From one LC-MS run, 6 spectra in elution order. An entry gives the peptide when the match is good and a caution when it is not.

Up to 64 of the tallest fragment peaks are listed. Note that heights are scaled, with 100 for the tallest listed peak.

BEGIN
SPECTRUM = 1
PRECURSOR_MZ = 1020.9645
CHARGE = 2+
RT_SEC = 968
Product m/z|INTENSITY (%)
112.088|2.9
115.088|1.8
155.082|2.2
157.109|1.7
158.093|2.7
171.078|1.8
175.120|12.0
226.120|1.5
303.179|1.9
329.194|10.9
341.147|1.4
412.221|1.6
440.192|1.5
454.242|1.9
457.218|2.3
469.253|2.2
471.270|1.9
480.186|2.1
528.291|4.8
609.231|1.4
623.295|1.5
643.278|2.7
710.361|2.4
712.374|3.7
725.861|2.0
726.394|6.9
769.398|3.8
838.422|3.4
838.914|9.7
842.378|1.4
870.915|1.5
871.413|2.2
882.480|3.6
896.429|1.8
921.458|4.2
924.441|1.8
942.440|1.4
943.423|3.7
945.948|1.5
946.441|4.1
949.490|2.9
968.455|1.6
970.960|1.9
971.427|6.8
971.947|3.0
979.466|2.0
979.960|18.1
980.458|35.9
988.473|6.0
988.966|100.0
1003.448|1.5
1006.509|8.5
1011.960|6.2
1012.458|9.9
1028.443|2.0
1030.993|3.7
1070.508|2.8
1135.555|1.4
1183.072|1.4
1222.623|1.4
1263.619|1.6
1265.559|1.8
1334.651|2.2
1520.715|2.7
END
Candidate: QGDRGEAGAQ(deam)GPM(ox)GPSGPAGAR (more likely than not, 70%) / QGDRGEAGAQ(deam)GP(ox)MGPSGPAGAR (less likely, 25%)
The fragments leave the site open.
Taxon: Homo sapiens
Fragment assignments (first sequence): 175.120 is y1, 303.179 is y3, 471.270 is y5, 528.291 is y6, 712.374 is y8, 769.398 is y9, 1070.508 is y12, 870.915 is y19++, 457.218 is b4, 643.278 is b6, 842.378 is b9, 971.427 is b10, 1028.443 is b11, 157.109 is y1-H2O, 454.242 is y5-NH3, 949.490 is y11-CH4SO, 1006.509 is y12-CH4SO, 1135.555 is y13-CH4SO, 1263.619 is y15-CH4SO, 1334.651 is y16-CH4SO, 1520.715 is y18-CH4SO, 838.914 is y19-CH4SO++, 440.192 is b4-NH3, 1265.559 is b14-CH4SO, 158.093 is a2, 943.423 is a10, 988.966 is parent-CH4SO++, 1011.960 is parent-H2O++, 1012.458 is parent-NH3++, 226.120 is int GPA, 112.088 is imm. R-NH3, 871.413 is y19++ iso1

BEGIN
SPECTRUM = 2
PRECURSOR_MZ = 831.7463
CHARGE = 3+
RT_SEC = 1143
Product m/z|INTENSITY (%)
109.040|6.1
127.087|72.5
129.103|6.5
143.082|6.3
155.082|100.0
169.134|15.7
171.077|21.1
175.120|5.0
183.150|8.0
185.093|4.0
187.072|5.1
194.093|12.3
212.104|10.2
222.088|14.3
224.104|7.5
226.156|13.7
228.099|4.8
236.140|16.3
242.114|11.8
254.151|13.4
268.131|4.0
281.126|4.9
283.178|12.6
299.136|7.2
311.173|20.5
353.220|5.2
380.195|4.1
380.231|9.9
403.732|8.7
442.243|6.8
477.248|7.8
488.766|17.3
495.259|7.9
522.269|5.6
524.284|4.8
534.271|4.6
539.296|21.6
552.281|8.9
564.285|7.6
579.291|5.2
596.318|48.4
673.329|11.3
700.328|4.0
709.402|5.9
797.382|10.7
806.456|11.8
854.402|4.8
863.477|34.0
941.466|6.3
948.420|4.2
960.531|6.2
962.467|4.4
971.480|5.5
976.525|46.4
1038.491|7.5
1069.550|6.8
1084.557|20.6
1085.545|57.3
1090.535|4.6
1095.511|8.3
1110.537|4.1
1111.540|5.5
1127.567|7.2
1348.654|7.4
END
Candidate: GPVGPSGP(ox)P(ox)GKDGTSGHP(ox)GPIGPP(ox)GPR (about even, 60%)
Fragment assignments: 175.120 is y1, 442.243 is y4, 539.296 is y5, 596.318 is y6, 709.402 is y7, 806.456 is y8, 403.732 is y8++, 863.477 is y9, 976.525 is y10, 488.766 is y10++, 971.480 is y20++, 155.082 is b2, 254.151 is b3, 311.173 is b4, 495.259 is b6, 552.281 is b7, 1111.540 is b25++, 522.269 is y5-NH3, 579.291 is y6-NH3, 962.467 is y20-H2O++, 236.140 is b3-H2O, 477.248 is b6-H2O, 534.271 is b7-H2O, 127.087 is a2, 226.156 is a3, 283.178 is a4, 524.284 is a7, 143.082 is int GP(ox)-CO, 171.077 is int GP(ox), 185.093 is int PS, 224.104 is int GPS-H2O, 242.114 is int GPS, 268.131 is int P(ox)GP, 299.136 is int GPSG

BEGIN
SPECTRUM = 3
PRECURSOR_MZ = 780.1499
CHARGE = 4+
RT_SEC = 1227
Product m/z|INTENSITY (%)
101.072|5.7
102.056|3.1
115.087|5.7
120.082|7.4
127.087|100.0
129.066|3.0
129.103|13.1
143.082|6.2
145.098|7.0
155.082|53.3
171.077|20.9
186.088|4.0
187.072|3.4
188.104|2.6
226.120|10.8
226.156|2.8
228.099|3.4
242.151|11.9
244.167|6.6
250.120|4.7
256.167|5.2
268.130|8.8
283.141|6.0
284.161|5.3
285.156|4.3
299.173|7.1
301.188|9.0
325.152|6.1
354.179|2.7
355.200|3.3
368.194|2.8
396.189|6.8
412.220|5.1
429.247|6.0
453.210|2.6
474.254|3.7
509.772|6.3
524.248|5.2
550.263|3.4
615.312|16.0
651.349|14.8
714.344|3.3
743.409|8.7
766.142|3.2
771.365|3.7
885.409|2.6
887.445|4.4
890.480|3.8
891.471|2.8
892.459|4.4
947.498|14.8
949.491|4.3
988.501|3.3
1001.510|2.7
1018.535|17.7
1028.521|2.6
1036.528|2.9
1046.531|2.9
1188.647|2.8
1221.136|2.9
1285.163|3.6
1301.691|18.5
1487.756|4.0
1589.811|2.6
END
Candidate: GPP(ox)GPQGATGPLGP(ox)KGQTGEP(ox)GIAGFKGEQGPK (more likely than not, 65%) / GP(ox)PGPQGATGPLGP(ox)KGQTGEP(ox)GIAGFKGEQGPK (less likely, 5%)
The fragments leave the site open.
Fragment assignments (first sequence): 244.167 is y2, 301.188 is y3, 429.247 is y4, 615.312 is y6, 743.409 is y7, 890.480 is y8, 947.498 is y9, 474.254 is y9++, 1018.535 is y10, 509.772 is y10++, 1188.647 is y12, 1301.691 is y13, 651.349 is y13++, 1487.756 is y15, 887.445 is y18++, 1036.528 is y21++, 988.501 is y31+++, 155.082 is b2, 268.130 is b3, 325.152 is b4, 550.263 is b6, 1046.531 is b12, 129.103 is y1-H2O, 226.156 is y2-H2O, 284.161 is y3-NH3, 412.220 is y4-NH3, 1001.510 is y10-NH3, 250.120 is b3-H2O, 1028.521 is b12-H2O, 127.087 is a2, 129.066 is int GA, 143.082 is int P(ox)G-CO, 171.077 is int P(ox)G, 186.088 is int QG, 187.072 is int GE, 226.120 is int PQ, 242.151 is int P(ox)K, 283.141 is int GPQ, 299.173 is int GP(ox)K, 354.179 is int PQGA, 355.200 is int P(ox)GIA, 396.189 is int P(ox)GPQ, 453.210 is int P(ox)GPQG, 524.248 is int P(ox)GPQGA, 101.072 is imm. Q, 102.056 is imm. E, 120.082 is imm. F

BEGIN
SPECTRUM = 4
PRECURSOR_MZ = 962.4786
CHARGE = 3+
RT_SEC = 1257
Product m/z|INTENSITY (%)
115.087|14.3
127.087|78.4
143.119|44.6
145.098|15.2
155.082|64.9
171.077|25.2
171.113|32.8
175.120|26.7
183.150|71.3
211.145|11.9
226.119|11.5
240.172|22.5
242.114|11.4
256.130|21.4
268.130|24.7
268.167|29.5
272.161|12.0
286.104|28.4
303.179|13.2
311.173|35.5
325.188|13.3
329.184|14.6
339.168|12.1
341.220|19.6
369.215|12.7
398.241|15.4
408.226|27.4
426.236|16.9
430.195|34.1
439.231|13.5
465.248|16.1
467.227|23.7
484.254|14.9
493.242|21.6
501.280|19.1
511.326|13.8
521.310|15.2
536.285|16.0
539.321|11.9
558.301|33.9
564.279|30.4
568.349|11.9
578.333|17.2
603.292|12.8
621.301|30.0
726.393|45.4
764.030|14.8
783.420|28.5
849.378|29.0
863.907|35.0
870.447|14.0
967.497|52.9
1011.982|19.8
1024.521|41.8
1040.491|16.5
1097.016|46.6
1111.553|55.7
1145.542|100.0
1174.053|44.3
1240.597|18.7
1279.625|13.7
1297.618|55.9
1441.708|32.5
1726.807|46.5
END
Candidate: unassigned

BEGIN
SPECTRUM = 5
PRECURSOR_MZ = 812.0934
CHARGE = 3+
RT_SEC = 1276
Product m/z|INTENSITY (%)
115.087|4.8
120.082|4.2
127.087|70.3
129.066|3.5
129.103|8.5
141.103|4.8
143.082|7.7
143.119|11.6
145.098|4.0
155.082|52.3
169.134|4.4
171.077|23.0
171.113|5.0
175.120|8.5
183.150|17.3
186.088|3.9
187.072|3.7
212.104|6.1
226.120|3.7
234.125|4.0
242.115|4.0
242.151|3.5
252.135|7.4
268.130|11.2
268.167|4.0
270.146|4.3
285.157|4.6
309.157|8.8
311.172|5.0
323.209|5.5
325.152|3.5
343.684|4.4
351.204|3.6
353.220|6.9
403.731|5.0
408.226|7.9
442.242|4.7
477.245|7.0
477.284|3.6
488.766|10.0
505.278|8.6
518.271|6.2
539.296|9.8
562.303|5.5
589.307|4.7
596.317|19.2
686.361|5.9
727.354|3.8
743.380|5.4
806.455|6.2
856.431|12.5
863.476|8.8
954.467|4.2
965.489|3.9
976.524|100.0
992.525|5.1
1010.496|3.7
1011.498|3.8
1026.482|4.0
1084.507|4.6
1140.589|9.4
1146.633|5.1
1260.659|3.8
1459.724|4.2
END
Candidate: GPPGPVGPSGKDGANGIP(ox)GPIGPP(ox)GPR (more likely than not, 70%)
Fragment assignments: 175.120 is y1, 442.242 is y4, 539.296 is y5, 596.317 is y6, 806.455 is y8, 403.731 is y8++, 863.476 is y9, 976.524 is y10, 488.766 is y10++, 1146.633 is y12, 965.489 is y21++, 1140.589 is y25++, 155.082 is b2, 252.135 is b3, 309.157 is b4, 505.278 is b6, 562.303 is b7, 686.361 is y15-NH3++, 743.380 is y16-H2O++, 234.125 is b3-H2O, 127.087 is a2, 477.284 is a6, 129.066 is int GA, 143.082 is int P(ox)G-CO, 143.119 is int GI-CO, 171.077 is int P(ox)G, 171.113 is int GI, 186.088 is int AN, 242.115 is int GPS, 268.130 is int P(ox)GP, 268.167 is int GPI, 285.157 is int NGI, 311.172 is int GPVG, 325.152 is int GPP(ox)G, 351.204 is int PGPV, 408.226 is int PGPVG

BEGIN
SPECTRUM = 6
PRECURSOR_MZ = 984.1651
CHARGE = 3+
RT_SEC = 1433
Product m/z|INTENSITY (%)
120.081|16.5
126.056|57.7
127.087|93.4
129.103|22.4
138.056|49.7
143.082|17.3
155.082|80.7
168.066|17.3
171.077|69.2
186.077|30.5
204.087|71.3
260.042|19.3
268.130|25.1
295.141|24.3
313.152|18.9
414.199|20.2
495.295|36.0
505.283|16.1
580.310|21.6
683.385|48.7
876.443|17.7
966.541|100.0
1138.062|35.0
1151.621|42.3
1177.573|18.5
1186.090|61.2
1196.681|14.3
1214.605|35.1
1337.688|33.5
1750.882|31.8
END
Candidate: GPTGPIGPP(ox)GPAGQP(ox)GDKGEGGAP(ox)GLP(ox)GIAGPR (less likely, 30%)
Fragment assignments: 683.385 is y7, 966.541 is y10, 1151.621 is y13, 1337.688 is y15, 1750.882 is y19, 1186.090 is y26++, 1214.605 is y27++, 155.082 is b2, 313.152 is b4, 580.310 is b7, 1177.573 is y26-NH3++, 295.141 is b4-H2O, 505.283 is b6-H2O, 127.087 is a2, 143.082 is int P(ox)G-CO, 171.077 is int P(ox)G, 268.130 is int GPP(ox), 414.199 is int P(ox)GDK

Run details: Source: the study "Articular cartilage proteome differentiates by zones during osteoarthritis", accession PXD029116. Sample organism: Homo sapiens. The sample: material: articular cartilage; extract: superficial zone. Digestion protease: trypsin. Spectrometer: Q Exactive.